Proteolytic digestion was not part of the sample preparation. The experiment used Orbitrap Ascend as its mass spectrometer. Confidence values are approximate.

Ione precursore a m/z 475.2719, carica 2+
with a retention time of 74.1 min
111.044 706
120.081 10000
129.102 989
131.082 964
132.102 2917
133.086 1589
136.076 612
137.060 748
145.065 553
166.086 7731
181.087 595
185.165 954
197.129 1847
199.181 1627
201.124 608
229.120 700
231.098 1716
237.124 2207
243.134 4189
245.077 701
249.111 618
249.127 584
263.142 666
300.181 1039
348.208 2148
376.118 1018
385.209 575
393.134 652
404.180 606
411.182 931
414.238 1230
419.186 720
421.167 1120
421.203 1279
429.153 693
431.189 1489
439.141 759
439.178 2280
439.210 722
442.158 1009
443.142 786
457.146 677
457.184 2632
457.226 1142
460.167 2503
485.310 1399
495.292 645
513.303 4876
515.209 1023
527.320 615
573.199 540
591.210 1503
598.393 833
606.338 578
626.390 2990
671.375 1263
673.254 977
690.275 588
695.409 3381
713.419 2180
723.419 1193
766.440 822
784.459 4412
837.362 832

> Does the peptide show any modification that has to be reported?
No, nothing to report.

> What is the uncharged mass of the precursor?
Computed: 948.529 Da. Method: (m/z − 1.00728) × 2.

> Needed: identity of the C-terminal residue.
Residue: phenylalanine (F).

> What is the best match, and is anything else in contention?
KADVVISAF
Confidence: very high, 98%

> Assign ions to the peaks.
ion	m/z
Imm-F	120.08
y_1+	166.09
int(IS)	201.12
y_2+	237.12
b_7-H2O++	348.21
int(ADVV)	385.21
b_4+	414.24
a_5+	485.31
b_5-H2O+	495.29
b_5+	513.30
a_6+	598.39
b_6+	626.39
b_7-H2O+	695.41
b_7+	713.42
b_8-H2O+	766.44
b_8+	784.46

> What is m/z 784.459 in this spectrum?
The identity of the m/z 784.459 peak is b_8+: the first 8 residues (KADVVISA), charge 1+.